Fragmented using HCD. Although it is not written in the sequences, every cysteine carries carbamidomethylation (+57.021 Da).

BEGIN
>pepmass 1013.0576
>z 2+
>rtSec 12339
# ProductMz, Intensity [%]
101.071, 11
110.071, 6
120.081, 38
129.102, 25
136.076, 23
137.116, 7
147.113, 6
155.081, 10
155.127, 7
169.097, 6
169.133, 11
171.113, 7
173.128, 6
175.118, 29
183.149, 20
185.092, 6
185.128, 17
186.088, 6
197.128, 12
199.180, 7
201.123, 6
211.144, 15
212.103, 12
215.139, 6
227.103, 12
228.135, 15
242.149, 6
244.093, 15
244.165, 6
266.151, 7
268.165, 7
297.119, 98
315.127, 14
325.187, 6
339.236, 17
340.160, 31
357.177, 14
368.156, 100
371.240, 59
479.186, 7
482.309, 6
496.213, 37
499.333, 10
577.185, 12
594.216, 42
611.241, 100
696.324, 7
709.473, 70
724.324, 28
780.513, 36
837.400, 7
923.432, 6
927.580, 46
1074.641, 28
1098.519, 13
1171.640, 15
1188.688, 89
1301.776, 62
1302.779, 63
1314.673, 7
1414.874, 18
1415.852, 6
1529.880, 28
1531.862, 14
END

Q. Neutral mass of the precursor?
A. 2024.101 Da, found by subtracting 1.00728 from the m/z and multiplying the difference by 2.

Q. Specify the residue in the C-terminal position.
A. Arginine (R).

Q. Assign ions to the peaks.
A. 101.07: Q immonium, 120.08: F immonium, 155.08: a2, 169.10: AP internal, 169.13: PV-28 internal, 175.12: y1, 183.15: PL-28 internal, 186.09: AN internal, 197.13: PV internal, 211.14: PL internal, 228.14: IN internal, 244.09: QD internal, 297.12: b3, 315.13: AQD internal, 339.24: PLK internal, 340.16: a4, 357.18: QDI internal, 368.16: b4, 371.24: y3, 479.19: b5-17, 482.31: y4-17, 496.21: b5, 499.33: y4, 594.22: b6-17, 611.24: b6, 709.47: y6, 724.32: b7, 780.51: y7, 837.40: b8, 927.58: y8, 1074.64: y9, 1098.52: b10, 1188.69: y10, 1301.78: y11, 1302.78: y11 M+1, 1529.88: y13

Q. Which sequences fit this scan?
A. [Gln->pyro-Glu]-QANAQDIINFFAPLKPVR 0.99

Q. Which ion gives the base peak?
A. The signal at m/z 368.156 is annotated b4: the first 4 residues (QANA), charge 1+.

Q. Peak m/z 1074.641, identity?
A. You are looking at y9 at m/z 1074.641, which corresponds to the last 9 residues (FFAPLKPVR), charge 1+.